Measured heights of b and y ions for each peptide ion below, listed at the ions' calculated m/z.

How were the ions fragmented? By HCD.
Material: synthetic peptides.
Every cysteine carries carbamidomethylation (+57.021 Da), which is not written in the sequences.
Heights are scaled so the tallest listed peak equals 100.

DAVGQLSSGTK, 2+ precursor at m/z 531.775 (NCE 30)
  147.113 | 3 (y1)
  187.071 | 42 (b2)
  248.160 | 2 (y2)
  286.140 | 14 (b3)
  305.182 | 4 (y3)
  343.161 | 4 (b4)
  360.698 | 4 (y7^2)
  392.214 | 7 (y4)
  438.743 | 12 (y9^2)
  471.220 | 1 (b5)
  479.246 | 22 (y5)
  592.330 | 26 (y6)
  720.389 | 12 (y7)
  777.410 | 100 (y8)
  876.479 | 20 (y9)

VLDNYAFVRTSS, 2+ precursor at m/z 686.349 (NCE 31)
  213.160 | 34 (b2)
  328.187 | 7 (b3)
  442.230 | 6 (b4)
  450.231 | 35 (y4)
  549.299 | 31 (y5)
  605.293 | 6 (b5)
  696.367 | 59 (y6)
  767.405 | 100 (y7)
  930.468 | 37 (y8)
  1044.511 | 32 (y9)
  1159.538 | 86 (y10)
  1272.622 | 9 (y11)

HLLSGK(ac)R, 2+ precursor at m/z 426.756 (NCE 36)
  175.119 | 29 (y1)
  251.150 | 46 (b2)
  345.224 | 3 (y2)
  364.234 | 3 (b3)
  402.246 | 6 (y3)
  489.278 | 30 (y4)
  602.362 | 100 (y5)
  715.446 | 51 (y6)

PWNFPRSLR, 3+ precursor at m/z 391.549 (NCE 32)
  175.119 | 12 (y1)
  284.139 | 3 (b2)
  314.698 | 5 (y5^2)
  375.235 | 3 (y3)
  388.232 | 6 (y6^2)
  398.182 | 2 (b3)
  445.254 | 35 (y7^2)
  538.293 | 100 (y8^2)
  628.389 | 2 (y5)

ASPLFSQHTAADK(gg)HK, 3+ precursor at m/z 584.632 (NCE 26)
  159.076 | 18 (b2)
  442.733 | 3 (y7^2)
  511.262 | 3 (y8^2)
  575.292 | 6 (y9^2)
  618.808 | 21 (y10^2)
  692.342 | 76 (y11^2)
  712.374 | 6 (y5)
  748.884 | 30 (y12^2)
  783.411 | 6 (y6)
  797.410 | 100 (y13^2)
  884.458 | 3 (y7)